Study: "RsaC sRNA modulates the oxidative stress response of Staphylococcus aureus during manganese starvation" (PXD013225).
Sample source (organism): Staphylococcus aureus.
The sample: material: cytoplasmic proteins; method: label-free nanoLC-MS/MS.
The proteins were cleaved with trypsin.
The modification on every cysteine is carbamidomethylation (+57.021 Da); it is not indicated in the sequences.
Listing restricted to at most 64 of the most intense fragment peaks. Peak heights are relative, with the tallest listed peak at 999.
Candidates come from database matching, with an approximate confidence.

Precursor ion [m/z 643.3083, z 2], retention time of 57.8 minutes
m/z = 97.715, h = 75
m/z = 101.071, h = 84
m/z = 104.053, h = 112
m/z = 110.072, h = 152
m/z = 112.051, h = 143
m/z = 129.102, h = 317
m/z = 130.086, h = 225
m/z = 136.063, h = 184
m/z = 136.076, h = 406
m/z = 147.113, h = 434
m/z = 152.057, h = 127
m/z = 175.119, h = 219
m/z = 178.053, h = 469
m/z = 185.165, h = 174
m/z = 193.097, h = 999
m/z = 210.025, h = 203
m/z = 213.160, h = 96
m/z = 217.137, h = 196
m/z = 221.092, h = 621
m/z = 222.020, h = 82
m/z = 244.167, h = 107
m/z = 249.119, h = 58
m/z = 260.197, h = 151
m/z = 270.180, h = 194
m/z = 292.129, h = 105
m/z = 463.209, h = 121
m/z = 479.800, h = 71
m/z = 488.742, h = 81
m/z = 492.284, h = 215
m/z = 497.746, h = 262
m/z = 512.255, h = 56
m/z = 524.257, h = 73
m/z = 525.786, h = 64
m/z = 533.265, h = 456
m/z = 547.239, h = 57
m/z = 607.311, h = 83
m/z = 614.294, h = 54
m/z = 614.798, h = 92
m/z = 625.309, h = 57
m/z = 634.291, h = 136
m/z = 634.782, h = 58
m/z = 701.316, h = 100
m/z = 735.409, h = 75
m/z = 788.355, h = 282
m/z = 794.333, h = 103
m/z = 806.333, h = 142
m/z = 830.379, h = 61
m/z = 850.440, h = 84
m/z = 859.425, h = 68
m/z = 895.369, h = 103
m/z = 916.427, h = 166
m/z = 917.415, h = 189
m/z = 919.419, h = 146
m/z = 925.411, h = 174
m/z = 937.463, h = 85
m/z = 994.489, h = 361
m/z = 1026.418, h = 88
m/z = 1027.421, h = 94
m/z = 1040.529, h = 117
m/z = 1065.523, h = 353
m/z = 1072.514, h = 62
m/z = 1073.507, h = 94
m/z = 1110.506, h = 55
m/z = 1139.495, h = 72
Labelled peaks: y1 +K = 147.113 | y2 +L = 260.197 | y4 +TM = 492.284 | y5 +D = 607.311 | y6 +K = 735.409 | y7 +D = 850.440 | y8 +S = 937.463 | y9 +G = 994.489 | y9^2+ = 497.746 | y10 +A = 1065.523 | y10^2+ = 533.265 | y11^2+ +Y = 614.798 | b2 +GY = 221.092 | b3 +A = 292.129 | b8 = 794.333 | b9 +T = 895.369 | b10 +M = 1026.418 | b11 +L = 1139.495 | y1-H2O = 129.102 | y1-NH3 = 130.086 | y9-H2O^2+ = 488.742 | y10-H2O^2+ = 524.257 | a2 = 193.097 | imm. M = 104.053 | imm. Y = 136.076 | b10 13C = 1027.421
Best hit: GYAGSDKDTMLK (high)
Modified residues: none | Elemental formula: C54H88N14O20S | Bond coverage: 11 of 11 | Stretches of unproven order: none